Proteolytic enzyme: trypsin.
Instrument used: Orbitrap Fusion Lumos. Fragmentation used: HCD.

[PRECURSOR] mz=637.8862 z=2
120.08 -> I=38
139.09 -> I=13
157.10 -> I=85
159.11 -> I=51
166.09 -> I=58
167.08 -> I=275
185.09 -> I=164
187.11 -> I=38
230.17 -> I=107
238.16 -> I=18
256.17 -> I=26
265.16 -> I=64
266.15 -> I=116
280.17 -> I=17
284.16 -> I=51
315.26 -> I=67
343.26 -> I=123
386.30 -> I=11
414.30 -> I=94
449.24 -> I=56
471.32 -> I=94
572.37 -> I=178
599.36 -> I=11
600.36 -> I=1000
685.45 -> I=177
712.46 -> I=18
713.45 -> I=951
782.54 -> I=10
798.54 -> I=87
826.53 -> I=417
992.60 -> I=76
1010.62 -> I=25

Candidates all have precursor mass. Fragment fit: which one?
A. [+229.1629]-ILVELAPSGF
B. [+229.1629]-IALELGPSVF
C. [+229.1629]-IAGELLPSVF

Answer C: [+229.1629]-IAGELLPSVF. In terms of matched b and y ions, the counts are 2 for A, 7 for B and 10 for C.

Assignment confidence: almost certain, 99%
Fragment matches: y1 166.09, y2 265.16, y4 449.24, b1 343.26, b2 414.30, b3 471.32, b4 600.36, b5 713.45, b6 826.53, b8 1010.62, b8-H2O 992.60, a1 315.26, a2 386.30, a4 572.37, a5 685.45, a6 798.54, int PS-CO 157.10, int SV-CO 159.11, int PS-H2O 167.08, int PS 185.09, int SV 187.11, int PSV-H2O 266.15, int PSV 284.16, immonium F 120.08, tag ion 230.17